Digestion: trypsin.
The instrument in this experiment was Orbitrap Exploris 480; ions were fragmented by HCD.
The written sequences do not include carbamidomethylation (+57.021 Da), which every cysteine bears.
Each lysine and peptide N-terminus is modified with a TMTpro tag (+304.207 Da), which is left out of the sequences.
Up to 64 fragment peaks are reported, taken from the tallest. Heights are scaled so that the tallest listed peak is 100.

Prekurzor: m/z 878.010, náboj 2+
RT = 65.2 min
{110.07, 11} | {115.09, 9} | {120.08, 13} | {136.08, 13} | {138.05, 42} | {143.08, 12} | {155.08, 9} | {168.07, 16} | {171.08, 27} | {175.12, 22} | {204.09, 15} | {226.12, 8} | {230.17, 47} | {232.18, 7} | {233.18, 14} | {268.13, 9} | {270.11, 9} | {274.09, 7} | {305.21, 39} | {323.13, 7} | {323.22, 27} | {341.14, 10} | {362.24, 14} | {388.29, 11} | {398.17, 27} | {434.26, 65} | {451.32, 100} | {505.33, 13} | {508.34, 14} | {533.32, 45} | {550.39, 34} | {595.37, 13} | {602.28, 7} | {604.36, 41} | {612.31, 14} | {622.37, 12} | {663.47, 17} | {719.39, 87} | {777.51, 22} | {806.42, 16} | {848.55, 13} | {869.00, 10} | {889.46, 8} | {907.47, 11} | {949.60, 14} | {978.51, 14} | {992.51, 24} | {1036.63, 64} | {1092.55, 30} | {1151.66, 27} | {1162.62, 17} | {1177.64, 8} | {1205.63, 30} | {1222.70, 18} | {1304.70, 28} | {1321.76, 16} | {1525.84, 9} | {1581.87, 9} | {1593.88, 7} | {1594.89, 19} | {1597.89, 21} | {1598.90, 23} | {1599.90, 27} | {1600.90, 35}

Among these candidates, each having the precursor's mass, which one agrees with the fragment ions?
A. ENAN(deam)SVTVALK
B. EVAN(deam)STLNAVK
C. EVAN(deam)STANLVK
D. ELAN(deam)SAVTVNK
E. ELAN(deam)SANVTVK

C
Count the b and y ions that match: 5 for A, 16 for B, 20 for C, 4 for D and 6 for E.

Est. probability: 0.99
Explained peaks:
m/z 305.21: intact tag
m/z 434.26: b1
m/z 451.32: y1
m/z 505.33: a2
m/z 533.32: b2
m/z 550.39: y2
m/z 604.36: b3
m/z 663.47: y3
m/z 719.39: b4
m/z 777.51: y4
m/z 806.42: b5
m/z 848.55: y5
m/z 869.00: precursor-H2O^2+
m/z 889.46: b6-H2O
m/z 907.47: b6
m/z 949.60: y6
m/z 978.51: b7
m/z 1036.63: y7
m/z 1092.55: b8
m/z 1151.66: y8
m/z 1177.64: a9
m/z 1205.63: b9
m/z 1222.70: y9
m/z 1304.70: b10
m/z 1321.76: y10